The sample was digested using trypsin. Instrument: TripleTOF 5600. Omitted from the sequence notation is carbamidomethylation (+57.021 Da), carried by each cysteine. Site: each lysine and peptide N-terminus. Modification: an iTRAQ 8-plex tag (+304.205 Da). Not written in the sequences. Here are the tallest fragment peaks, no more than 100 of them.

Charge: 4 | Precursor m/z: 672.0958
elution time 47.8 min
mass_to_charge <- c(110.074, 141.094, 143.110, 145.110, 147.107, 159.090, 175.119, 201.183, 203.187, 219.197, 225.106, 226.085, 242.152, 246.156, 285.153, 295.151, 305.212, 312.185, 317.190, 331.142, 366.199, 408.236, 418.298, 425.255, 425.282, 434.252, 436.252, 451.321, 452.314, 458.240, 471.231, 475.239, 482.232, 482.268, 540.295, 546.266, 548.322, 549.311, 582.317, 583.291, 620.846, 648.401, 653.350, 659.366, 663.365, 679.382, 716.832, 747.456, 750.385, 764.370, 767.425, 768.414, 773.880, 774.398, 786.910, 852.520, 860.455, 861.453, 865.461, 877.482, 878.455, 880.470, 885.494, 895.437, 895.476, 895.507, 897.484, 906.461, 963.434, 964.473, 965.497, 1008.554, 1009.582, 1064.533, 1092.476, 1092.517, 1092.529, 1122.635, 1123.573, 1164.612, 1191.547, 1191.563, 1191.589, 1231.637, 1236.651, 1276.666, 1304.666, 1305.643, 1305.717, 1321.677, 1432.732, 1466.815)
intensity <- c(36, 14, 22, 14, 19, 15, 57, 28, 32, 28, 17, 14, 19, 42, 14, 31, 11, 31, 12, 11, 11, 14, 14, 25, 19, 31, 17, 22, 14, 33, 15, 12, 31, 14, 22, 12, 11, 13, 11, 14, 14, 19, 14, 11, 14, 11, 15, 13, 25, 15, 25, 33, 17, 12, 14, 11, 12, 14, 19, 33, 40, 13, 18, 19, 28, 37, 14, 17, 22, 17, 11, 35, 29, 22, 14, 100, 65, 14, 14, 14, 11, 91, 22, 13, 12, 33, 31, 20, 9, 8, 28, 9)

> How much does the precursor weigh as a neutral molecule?
Result 2684.354 Da; calc: (m/z − 1.00728) × 4.

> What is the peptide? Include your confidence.
EREEDEVLQNMIQNLDLHR
Confidence: very high, 99%

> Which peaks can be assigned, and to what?
m/z 175.119: y1
m/z 425.255: y3
m/z 540.295: y4
m/z 767.425: y6
m/z 895.476: y7
m/z 1008.554: y8
m/z 434.252: b1
m/z 482.232: b5++
m/z 1092.517: b6
m/z 1191.589: b7
m/z 1304.666: b8
m/z 1432.732: b9
m/z 773.880: b10++
m/z 295.151: y2-NH3
m/z 408.236: y3-NH3
m/z 750.385: y6-NH3
m/z 878.455: y7-NH3
m/z 1064.533: b15-H2O++
m/z 1276.666: a8
m/z 110.074: Imm-H
m/z 305.212: tag ion

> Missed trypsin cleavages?
1, on the C-terminal side of R2.

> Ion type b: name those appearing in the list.
b1, b5, b6, b7, b8, b9 and b10.